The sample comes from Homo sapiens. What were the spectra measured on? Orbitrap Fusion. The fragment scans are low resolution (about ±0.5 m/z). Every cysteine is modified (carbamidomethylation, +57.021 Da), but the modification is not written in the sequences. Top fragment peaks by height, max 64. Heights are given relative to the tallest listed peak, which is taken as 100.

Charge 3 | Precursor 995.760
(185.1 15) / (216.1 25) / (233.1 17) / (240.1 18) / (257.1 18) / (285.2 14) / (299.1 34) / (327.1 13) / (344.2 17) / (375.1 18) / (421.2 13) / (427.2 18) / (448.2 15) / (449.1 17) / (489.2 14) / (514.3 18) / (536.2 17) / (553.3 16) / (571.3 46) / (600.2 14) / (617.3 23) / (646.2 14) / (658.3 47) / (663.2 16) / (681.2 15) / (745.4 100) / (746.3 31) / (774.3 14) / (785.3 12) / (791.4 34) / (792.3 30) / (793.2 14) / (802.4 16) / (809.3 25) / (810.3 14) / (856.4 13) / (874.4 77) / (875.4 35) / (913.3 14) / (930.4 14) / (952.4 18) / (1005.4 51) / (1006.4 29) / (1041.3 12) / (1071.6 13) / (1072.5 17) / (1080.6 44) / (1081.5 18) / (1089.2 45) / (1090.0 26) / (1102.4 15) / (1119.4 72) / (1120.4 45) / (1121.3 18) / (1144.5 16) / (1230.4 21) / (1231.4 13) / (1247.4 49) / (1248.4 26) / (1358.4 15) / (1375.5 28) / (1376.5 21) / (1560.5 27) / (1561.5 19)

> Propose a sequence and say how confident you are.
QSSYSQQPYNNQGQQQNMESSGSQGGR(+10) (confidence 0.99)

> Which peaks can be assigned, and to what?
185.1 -> y1, 216.1 -> b2, 285.2 -> b3-H2O, 299.1 -> y3, 427.2 -> y4, 448.2 -> b4-H2O, 449.1 -> b4-NH3, 514.3 -> y5, 536.2 -> b5-NH3, 553.3 -> b5 or y6-H2O, 571.3 -> y6, 658.3 -> y7, 663.2 -> b6-H2O, 681.2 -> b6, 745.4 -> y8, 746.3 -> y8 isotope, 791.4 -> b7-H2O, 809.3 -> b7, 810.3 -> b7 isotope, 856.4 -> y9-H2O, 874.4 -> y9, 875.4 -> y9 isotope, 1005.4 -> y10, 1006.4 -> y10 isotope, 1089.2 -> y20++, 1102.4 -> y11-NH3, 1119.4 -> y11, 1120.4 -> y11 isotope, 1230.4 -> y12-NH3, 1231.4 -> y12-NH3 isotope, 1247.4 -> y12, 1248.4 -> y12 isotope, 1375.5 -> y13, 1376.5 -> y13 isotope, 1560.5 -> y15, 1561.5 -> y15 isotope

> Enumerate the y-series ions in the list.
y1, y3, y4, y5, y6, y7, y8, y9, y10, y11, y12, y13, y15 and y20.

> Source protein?
TATA-binding protein-associated factor 2N (TAF15, Q92804), residues 75 to 101.

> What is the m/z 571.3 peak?
mz=571.3; ion=y6; description=the last 6 residues (GSQGGR), charge 1+